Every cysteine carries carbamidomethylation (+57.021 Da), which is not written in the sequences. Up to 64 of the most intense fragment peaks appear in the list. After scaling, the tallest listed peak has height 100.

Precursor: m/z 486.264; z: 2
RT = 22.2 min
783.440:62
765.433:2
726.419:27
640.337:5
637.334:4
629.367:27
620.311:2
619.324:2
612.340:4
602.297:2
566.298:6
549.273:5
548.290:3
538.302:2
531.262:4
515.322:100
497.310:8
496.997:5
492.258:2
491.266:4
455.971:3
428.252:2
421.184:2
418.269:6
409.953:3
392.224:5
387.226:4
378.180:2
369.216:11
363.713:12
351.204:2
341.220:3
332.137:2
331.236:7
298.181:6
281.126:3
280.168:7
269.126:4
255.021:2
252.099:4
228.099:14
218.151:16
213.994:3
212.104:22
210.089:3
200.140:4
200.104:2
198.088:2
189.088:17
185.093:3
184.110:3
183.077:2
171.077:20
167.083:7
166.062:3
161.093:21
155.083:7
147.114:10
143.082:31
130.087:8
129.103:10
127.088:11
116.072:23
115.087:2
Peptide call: STGPNPSIAK
Confidence: high
Close rivals: none
PTMs: none | Matched intensity: 75% | Cleavages seen: 8 of 9 | Protein's organism: Homo sapiens | Residues whose order the peaks leave open: S1-T2
Fragment annotation: 127.088 [int GP-CO] | 129.103 [y1-H2O] | 130.087 [y1-NH3] | 147.114 [y1] | 155.083 [int GP] | 161.093 [a2] | 167.083 [int PS-H2O] | 171.077 [b2-H2O] | 184.110 [int PN-CO] | 185.093 [int PS] | 189.088 [b2] | 200.140 [y2-H2O] | 212.104 [int PN] | 218.151 [y2] | 228.099 [b3-H2O] | 269.126 [int GPN] | 280.168 [int PSI-H2O] | 298.181 [int PSI] | 331.236 [y3] | 363.713 [y7^2] | 369.216 [int PSIA] | 392.224 [y8^2] | 418.269 [y4] | 497.310 [y5-H2O] | 515.322 [y5] | 612.340 [y6-NH3] | 629.367 [y6] | 726.419 [y7] | 765.433 [y8-H2O] | 783.440 [y8]

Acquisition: The sample was obtained from Homo sapiens. Fragmentation type: HCD.